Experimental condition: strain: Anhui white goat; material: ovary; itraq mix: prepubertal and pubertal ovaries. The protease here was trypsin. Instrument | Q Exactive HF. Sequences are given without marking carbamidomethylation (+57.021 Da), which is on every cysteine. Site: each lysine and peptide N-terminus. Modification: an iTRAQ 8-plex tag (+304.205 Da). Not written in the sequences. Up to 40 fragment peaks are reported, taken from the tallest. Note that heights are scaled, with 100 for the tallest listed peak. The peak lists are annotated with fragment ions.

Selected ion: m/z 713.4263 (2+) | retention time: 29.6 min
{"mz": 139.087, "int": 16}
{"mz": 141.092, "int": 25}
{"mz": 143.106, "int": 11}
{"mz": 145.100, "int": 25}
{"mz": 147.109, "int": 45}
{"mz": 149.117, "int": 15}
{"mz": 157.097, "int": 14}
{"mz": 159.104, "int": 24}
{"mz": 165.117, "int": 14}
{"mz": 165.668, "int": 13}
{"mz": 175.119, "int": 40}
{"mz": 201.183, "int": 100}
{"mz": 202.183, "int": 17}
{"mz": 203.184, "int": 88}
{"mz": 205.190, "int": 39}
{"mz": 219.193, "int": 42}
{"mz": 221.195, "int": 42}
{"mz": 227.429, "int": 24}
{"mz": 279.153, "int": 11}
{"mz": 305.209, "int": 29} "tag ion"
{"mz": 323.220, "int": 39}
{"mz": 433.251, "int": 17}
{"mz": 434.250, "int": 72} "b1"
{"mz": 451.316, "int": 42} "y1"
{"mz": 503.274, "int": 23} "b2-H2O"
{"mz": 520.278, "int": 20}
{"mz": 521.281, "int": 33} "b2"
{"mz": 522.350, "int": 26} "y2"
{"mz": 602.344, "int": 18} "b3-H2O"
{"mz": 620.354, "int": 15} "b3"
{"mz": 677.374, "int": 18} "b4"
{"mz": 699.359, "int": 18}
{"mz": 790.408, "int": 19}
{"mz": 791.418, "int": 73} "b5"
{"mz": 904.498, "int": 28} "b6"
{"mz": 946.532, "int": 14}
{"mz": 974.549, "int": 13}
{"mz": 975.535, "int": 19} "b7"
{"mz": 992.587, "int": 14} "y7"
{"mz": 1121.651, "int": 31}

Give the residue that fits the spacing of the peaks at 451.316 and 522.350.
The residue matching the gap of 71.034 is alanine (A), residue mass 71.037.

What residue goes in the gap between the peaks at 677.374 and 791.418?
The two peaks differ by 114.044; this matches asparagine (N), residue mass 114.043.

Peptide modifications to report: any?
The answer is no.

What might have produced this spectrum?
ESVGNLAK, 0.99

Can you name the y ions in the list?
y1, y2 and y7.

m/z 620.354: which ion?
The peak at m/z 620.354 is the ion b3, which here means the first 3 residues (ESV), charge 1+.

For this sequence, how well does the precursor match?
A theoretical m/z of 713.4297 puts the error at -4.8 ppm.

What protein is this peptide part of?
Nidogen-1 (NID1, A0A452FG20), residues 244 to 251.